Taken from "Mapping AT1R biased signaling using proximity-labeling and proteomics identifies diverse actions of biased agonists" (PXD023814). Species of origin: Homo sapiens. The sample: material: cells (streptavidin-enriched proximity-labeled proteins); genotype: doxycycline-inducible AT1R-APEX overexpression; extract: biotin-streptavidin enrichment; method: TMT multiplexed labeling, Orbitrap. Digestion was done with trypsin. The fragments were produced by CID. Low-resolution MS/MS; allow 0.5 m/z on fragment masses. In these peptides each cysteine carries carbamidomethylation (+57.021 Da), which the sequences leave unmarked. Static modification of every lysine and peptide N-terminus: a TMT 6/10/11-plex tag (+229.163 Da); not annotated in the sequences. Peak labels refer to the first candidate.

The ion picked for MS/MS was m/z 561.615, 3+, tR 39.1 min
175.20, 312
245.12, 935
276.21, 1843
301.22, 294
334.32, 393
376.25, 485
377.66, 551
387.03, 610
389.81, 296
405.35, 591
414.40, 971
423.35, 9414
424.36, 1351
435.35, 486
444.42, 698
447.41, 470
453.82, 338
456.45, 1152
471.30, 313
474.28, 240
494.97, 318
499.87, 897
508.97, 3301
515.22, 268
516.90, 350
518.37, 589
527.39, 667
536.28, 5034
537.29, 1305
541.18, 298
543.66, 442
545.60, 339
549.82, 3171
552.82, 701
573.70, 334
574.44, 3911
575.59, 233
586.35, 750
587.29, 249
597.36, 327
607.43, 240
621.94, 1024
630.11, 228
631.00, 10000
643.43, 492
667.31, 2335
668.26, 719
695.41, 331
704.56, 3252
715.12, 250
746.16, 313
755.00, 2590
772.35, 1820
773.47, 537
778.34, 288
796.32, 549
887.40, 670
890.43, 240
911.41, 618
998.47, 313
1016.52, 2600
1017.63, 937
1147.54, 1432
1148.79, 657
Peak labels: 631.00 b10++, 423.35 y3, 536.28 y4, 574.44 b9++, 508.97 b8++, 704.56 b11++, 1016.52 b8, 755.00 b12++, 667.31 y5, 276.21 y2, 772.35 b6, 1147.54 b9, 424.36 y3 isotope, 537.29 y4 isotope, 456.45 y7++, 621.94 b10-H2O++, 414.40 b2, 1017.63 b8 isotope, 499.87 b8-H2O++, 586.35 b4, 668.26 y5 isotope, 444.42 b7++, 887.40 b7, 911.41 y7, 405.35 y3-H2O, 518.37 y4-H2O, 796.32 y6, 773.47 b6 isotope, 643.43 b5, 471.30 b3, 998.47 b8-H2O, 175.20 y1, 301.22 b1, 587.29 b4 isotope
Interpretation: AIGDGEDEMLFTR
Match probability: 99%
Explained intensity: 81%
Protein: Insulin receptor substrate 4 (IRS4, O14654)